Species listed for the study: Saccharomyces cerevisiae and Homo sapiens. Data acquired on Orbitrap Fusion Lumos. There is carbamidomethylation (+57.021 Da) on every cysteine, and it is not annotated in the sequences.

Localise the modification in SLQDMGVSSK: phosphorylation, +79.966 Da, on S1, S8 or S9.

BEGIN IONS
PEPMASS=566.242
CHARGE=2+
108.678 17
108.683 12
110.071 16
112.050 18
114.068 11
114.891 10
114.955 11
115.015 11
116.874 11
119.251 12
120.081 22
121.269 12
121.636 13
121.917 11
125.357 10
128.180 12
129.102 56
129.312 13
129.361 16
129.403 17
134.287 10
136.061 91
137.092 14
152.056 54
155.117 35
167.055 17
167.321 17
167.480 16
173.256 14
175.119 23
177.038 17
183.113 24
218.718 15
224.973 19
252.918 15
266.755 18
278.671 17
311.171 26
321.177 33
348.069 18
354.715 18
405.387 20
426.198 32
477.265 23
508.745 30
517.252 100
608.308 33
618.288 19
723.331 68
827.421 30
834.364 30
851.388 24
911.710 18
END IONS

The fragment evidence, y3+ at 321.177, y6+ at 608.308 and y7+ at 723.331, agrees with S1 but not with S8. Placement on S1 fits y3+ at 321.177, y6+ at 608.308 and y7+ at 723.331; placement on S9 does not. It is on S1, making the peptide S(+79.97)LQDMGVSSK.

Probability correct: 0.99
Peak identities:
mz,ion
321.177,y3+
477.265,y5+
608.308,y6+
723.331,y7+
851.388,y8+
426.198,y8++
129.102,y1-H2O+
834.364,y8-NH3+
183.113,b2-H3PO4+
311.171,b3-H3PO4+
517.252,parent-H3PO4++